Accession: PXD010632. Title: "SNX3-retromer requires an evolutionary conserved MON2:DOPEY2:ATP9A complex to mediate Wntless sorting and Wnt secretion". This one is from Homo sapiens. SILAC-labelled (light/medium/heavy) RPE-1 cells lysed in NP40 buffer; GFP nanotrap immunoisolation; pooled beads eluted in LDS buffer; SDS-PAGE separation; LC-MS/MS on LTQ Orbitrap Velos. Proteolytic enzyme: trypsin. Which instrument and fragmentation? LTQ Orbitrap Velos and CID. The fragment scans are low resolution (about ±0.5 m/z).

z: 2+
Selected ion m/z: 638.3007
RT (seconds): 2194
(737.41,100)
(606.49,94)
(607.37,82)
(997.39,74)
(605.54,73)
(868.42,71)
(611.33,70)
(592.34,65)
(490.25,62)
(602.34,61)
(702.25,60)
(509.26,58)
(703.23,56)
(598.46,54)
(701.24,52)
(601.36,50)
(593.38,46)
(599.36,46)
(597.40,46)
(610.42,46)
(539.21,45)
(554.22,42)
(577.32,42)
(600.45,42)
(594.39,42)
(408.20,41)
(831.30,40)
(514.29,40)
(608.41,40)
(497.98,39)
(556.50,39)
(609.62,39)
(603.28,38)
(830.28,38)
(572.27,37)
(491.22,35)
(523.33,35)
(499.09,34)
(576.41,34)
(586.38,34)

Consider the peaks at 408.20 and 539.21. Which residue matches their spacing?
The spacing comes out at 131.01. That corresponds to methionine (M), residue mass 131.04.

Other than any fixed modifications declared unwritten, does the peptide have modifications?
Yes, as follows: a heavy SILAC label on K9 and a heavy SILAC label on K10.

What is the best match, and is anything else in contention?
1. YDEMVESMK[Label:13C(6)15N(2)]K[Label:13C(6)15N(2)]: firm, 99%

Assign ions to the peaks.
408.20 is b(3) | 509.26 is y(4) | 539.21 is b(4) | 737.41 is y(6) | 868.42 is y(7) | 997.39 is y(8)

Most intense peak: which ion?
The ion y(6) accounts for m/z 737.41: the last 6 residues (VESMKK), charge 1+.

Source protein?
14-3-3 protein epsilon (YWHAE, P62258), residues 20 to 29.